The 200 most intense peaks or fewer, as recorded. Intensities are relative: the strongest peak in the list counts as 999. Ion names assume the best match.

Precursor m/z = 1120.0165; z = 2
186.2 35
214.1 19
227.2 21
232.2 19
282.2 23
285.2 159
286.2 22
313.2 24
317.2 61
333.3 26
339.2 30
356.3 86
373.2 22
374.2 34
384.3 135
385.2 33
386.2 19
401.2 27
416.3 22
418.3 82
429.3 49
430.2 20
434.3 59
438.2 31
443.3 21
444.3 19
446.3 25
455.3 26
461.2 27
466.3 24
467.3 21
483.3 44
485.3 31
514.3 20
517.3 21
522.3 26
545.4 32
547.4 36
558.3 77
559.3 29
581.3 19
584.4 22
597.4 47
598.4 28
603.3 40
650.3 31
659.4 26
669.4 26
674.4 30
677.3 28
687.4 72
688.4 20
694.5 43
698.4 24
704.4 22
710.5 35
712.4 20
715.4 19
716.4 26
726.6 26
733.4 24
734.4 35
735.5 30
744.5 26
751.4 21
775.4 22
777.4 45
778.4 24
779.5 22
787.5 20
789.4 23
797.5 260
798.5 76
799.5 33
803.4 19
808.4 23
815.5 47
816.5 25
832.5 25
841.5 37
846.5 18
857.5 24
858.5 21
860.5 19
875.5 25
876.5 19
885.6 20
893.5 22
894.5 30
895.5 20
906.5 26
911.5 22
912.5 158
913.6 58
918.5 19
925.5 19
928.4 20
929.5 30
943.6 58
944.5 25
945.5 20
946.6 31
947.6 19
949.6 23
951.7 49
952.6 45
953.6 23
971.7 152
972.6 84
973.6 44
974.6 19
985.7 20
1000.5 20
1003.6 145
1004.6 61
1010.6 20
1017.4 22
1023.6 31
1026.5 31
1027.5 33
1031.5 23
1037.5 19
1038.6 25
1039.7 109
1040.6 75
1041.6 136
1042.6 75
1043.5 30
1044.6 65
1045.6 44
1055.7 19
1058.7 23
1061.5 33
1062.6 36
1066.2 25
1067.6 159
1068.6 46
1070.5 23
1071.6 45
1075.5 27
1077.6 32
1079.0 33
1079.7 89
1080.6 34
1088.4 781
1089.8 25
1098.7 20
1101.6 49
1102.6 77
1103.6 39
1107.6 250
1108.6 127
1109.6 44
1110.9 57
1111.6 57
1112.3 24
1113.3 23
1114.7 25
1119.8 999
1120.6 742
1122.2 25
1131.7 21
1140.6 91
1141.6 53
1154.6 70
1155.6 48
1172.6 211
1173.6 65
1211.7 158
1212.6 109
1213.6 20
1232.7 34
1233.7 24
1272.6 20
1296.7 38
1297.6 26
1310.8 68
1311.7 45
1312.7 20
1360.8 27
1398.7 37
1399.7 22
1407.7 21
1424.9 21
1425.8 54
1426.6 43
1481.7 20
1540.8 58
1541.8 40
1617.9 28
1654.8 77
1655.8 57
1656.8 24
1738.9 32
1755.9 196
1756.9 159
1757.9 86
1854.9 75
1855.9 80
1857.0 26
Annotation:
mz,ion
317.2,y3
418.3,y4
547.4,y5
694.5,y6
841.5,y7
1067.6,y9
1296.7,y11
282.2,b3
429.3,b4
558.3,b5
687.4,b6
815.5,b7
943.6,b8
1044.6,b9
1172.6,b10
1398.7,b12
669.4,b6-H2O
797.5,b7-H2O
925.5,b8-H2O
1027.5,b9-NH3
1154.6,b10-H2O
659.4,a6
787.5,a7
559.3,b5 iso1
688.4,b6 iso1
816.5,b7 iso1
944.5,b8 iso1
1045.6,b9 iso1
1068.6,y9 iso1
1173.6,b10 iso1
1297.6,y11 iso1
1399.7,b12 iso1
What it could be:
* PPSFEEQQTQPEM[+15.9949]FETGIK [0.99]
PTMs: oxidation on M13
Calculated mass: 2238.0151 Da
Precursor error: +1.5 ppm
Bond coverage: 13 of 18
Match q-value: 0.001
Stretches of unproven order: P1-S3, P11-E12, G17-K19

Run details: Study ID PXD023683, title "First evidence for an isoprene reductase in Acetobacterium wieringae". Conditions of this sample: organism: enrichment culture (Acetobacterium wieringae and Comamonas sp.); material: cells; medium: H2/bicarbonate minimal medium; treatment: no isoprene; time: 10 days. Digested with trypsin. Acquisition details: instrument Orbitrap Fusion Lumos, fragmentation HCD. The fragment scans are low resolution (about ±0.5 m/z).